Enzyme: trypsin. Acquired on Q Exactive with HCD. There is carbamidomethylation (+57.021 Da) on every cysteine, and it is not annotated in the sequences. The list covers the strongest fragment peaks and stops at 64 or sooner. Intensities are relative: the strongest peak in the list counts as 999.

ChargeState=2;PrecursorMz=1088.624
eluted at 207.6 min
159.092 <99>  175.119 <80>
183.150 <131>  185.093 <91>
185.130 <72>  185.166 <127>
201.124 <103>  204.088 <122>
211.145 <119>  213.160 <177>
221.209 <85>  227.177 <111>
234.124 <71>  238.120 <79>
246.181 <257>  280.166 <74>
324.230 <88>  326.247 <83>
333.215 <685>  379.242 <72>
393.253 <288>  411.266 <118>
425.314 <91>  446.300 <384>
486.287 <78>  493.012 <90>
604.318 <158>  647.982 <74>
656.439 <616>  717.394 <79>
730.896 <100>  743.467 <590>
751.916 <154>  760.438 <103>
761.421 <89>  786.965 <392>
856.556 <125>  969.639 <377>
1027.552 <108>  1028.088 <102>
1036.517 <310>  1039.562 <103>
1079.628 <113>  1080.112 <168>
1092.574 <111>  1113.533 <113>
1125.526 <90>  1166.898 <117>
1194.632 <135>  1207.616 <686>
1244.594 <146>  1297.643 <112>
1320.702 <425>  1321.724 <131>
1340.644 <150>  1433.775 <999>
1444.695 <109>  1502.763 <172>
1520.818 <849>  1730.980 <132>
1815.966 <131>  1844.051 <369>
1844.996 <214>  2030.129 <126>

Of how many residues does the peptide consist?
Length: 19 residues.

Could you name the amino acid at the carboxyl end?
Residue: lysine (K).

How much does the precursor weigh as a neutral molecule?
Multiplying (m/z − 1.00728) by 2 gives a neutral mass of 2175.233 Da.

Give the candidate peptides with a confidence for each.
VLIYDRFGQDIISPLLSVK
Confidence: confident

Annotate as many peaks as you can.
internal PL-CO = 183.150 | internal SP = 185.093 | a2 = 185.166 | internal IS = 201.124 | internal PL = 211.145 | b2 = 213.160 | internal LI = 227.177 | y2 = 246.181 | internal PLL = 324.230 | b3 = 326.247 | y3 = 333.215 | internal IISP = 411.266 | y4 = 446.300 | b10 2+ = 604.318 | y6 = 656.439 | b12 2+ = 717.394 | y7 = 743.467 | b13-H2O 2+ = 751.916 | b6 = 760.438 | y14 2+ = 786.965 | y8 = 856.556 | y9 = 969.639 | precursor-H2O 2+ = 1079.628 | precursor-NH3 2+ = 1080.112 | b9 = 1092.574 | b10 = 1207.616 | b11 = 1320.702 | b12 = 1433.775 | b13 = 1520.818 | b15 = 1730.980 | b16 = 1844.051 | b18 = 2030.129

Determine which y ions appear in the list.
y2, y3, y4, y6, y7, y8, y9 and y14.

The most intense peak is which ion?
Peak m/z 1433.775 -> b12: the first 12 residues (VLIYDRFGQDII), charge 1+.

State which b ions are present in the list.
b2, b3, b6, b9, b10, b11, b12, b13, b15, b16 and b18.